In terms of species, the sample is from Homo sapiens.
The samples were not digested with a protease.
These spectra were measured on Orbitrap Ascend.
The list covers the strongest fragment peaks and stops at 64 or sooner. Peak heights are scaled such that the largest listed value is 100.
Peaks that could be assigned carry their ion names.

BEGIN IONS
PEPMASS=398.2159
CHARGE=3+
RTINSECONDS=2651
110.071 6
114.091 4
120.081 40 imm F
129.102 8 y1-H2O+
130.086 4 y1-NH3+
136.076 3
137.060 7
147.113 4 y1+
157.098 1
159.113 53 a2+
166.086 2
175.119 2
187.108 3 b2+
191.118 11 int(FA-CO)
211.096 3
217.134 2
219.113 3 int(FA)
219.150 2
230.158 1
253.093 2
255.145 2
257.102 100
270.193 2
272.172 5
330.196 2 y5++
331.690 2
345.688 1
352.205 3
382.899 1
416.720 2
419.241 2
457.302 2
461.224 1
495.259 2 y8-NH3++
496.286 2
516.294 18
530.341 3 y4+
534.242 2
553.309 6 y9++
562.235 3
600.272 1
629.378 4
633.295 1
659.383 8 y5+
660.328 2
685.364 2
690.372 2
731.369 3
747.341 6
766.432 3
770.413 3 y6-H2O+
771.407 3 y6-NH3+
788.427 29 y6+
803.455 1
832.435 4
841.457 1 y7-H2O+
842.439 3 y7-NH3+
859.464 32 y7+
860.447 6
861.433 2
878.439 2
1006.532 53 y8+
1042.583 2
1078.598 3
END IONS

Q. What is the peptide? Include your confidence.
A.
1) SVFAEERNLK (99%)